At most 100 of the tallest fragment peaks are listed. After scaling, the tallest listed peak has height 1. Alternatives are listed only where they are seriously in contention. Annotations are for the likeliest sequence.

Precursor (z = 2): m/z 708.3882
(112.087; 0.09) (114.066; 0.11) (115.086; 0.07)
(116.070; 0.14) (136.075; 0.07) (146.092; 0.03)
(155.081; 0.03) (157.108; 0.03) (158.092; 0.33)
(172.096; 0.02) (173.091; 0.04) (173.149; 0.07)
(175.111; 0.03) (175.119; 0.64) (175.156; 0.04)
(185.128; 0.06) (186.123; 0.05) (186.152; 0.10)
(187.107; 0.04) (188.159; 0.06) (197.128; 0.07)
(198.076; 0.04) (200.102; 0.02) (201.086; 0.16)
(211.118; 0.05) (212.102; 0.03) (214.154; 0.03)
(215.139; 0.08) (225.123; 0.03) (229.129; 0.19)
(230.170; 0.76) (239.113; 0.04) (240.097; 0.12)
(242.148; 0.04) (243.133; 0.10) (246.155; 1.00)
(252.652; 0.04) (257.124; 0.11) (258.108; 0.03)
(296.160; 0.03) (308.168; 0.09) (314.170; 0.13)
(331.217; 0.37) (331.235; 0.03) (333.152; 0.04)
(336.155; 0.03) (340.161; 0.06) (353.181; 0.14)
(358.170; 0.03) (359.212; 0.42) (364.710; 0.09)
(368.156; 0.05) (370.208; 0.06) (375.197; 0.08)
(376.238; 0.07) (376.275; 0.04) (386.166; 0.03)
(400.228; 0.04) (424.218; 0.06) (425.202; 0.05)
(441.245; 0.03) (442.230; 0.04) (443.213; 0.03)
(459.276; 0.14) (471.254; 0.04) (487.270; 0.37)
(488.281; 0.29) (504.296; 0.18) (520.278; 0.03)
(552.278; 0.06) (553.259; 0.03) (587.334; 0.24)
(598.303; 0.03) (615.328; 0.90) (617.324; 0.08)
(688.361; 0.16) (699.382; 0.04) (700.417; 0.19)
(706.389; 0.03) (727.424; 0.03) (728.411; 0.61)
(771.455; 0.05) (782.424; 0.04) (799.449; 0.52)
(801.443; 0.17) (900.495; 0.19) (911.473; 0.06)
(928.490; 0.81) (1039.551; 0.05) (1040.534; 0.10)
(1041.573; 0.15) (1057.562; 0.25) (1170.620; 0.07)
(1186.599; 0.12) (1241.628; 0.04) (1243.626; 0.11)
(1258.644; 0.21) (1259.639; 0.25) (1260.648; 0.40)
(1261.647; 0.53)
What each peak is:
* 112.087 = R-NH3 immonium
* 157.108 = y1-H2O
* 158.092 = y1-NH3
* 173.091 = int. AE-CO
* 175.119 = y1
* 185.128 = int. LA
* 201.086 = int. AE
* 214.154 = int. QL-CO
* 215.139 = int. EI-CO
* 225.123 = int. EI-H2O
* 229.129 = y2-NH3
* 230.170 = intact tag
* 242.148 = int. QL
* 243.133 = int. EI
* 246.155 = y2
* 257.124 = int. QQ
* 296.160 = int. LAE-H2O
* 314.170 = int. LAE
* 331.217 = a1
* 358.170 = y3-NH3
* 359.212 = b1
* 370.208 = int. QQL
* 375.197 = y3
* 441.245 = int. QQLA
* 442.230 = int. QLAE
* 443.213 = int. AEIE
* 459.276 = a2
* 471.254 = y4-NH3
* 487.270 = b2
* 488.281 = y4
* 520.278 = y9-H2O²⁺
* 587.334 = a3
* 598.303 = b3-NH3
* 615.328 = b3
* 617.324 = y5
* 688.361 = y6
* 699.382 = p-H2O²⁺
* 700.417 = a4
* 728.411 = b4
* 771.455 = a5
* 782.424 = b5-NH3
* 799.449 = b5
* 801.443 = y7
* 900.495 = a6
* 911.473 = b6-NH3
* 928.490 = b6
* 1039.551 = y9-H2O
* 1040.534 = y9-NH3
* 1041.573 = b7
* 1057.562 = y9
* 1170.620 = b8
Match: (tmt)-EQQLAEIEAR, high, 99%
Elemental formula: C57[13C]4H103N16[15N]O21
Calculated monoisotopic mass: 1414.7619 Da
Bonds covered: 9 of 9
Order not shown by the fragments: none

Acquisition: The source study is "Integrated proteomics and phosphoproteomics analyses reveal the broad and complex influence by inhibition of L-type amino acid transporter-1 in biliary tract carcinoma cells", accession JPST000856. In terms of species, the sample is from Homo sapiens. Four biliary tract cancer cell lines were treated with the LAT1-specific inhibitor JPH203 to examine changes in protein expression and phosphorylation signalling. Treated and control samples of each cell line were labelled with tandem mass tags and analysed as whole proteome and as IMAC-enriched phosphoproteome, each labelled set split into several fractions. Conditions of this sample: strain: KKU-055; material: biliary tract cancer cells; extract: whole proteome. enzyme=trypsin. Acquisition was done on Q Exactive.